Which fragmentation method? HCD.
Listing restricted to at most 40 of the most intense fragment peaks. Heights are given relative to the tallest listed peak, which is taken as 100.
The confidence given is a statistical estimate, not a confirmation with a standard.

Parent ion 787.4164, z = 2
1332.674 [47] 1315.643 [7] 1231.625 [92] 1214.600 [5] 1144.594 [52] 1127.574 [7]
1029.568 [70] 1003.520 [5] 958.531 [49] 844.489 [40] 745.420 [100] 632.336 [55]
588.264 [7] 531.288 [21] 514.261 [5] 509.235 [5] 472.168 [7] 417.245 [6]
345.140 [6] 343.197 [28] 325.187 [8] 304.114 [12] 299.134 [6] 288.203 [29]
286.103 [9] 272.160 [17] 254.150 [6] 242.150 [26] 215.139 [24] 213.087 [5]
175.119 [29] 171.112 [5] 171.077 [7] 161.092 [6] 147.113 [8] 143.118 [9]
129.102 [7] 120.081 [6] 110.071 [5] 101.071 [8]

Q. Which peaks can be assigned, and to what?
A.
101.071 a2+
143.118 int. GI-CO
171.112 int. GI
175.119 y1+
215.139 int. IT
242.150 b3+
254.150 int. GIT-H2O
272.160 int. GIT
286.103 int. TSD-H2O
288.203 y2+
304.114 int. TSD
325.187 b4-H2O+
343.197 b4+
345.140 int. TNE
417.245 y3+
514.261 y4-NH3+
531.288 y4+
632.336 y5+
745.420 y6+
844.489 y7+
958.531 y8+
1029.568 y9+
1127.574 y10-NH3+
1144.594 y10+
1214.600 y11-NH3+
1231.625 y11+
1315.643 y12-NH3+
1332.674 y12+

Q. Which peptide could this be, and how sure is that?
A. AGITSDANVLTNELR, probability 0.99